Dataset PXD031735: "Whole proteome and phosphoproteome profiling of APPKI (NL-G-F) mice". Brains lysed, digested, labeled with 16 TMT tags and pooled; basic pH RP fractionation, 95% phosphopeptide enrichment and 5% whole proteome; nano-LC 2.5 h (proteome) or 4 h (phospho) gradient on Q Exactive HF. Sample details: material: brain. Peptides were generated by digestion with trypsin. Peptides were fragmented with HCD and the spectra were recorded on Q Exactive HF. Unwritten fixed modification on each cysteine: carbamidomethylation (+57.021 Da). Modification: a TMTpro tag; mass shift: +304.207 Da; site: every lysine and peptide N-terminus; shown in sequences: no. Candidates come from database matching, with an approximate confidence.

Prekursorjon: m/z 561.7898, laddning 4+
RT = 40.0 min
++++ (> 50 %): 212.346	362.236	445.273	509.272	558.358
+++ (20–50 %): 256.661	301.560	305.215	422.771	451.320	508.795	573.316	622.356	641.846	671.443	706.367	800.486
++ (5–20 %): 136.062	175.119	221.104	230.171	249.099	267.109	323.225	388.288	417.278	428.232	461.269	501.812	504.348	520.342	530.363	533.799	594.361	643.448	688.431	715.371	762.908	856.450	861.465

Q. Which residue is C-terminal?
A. Residue: lysine (K).

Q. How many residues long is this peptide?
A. 14 residues in total.

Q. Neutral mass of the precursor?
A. That works out to 2243.130 Da: (m/z − 1.00728) × 4.

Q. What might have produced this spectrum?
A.
1) GM[Oxidation]IIEHEGDRPAS[Phospho]K [very high, 99%]

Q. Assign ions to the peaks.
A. 451.320 -> y1 +K | 362.236 -> b1 +G | 509.272 -> b2 +M[Oxidation] | 622.356 -> b3 +I | 520.342 -> y2-98 | 688.431 -> y4-98 | 422.771 -> y5-98^2+ | 508.795 -> y7-98^2+ | 573.316 -> y8-98^2+ | 641.846 -> y9-98^2+ | 706.367 -> y10-98^2+ | 762.908 -> y11-98^2+ | 445.273 -> b2-64 | 558.358 -> b3-64 | 671.443 -> b4-64 | 800.486 -> b5-64 | 594.361 -> a3 | 249.099 -> internal EH-18 | 267.109 -> internal EH | 305.215 -> tag ion

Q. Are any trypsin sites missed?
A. There are none.

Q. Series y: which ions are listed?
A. y1.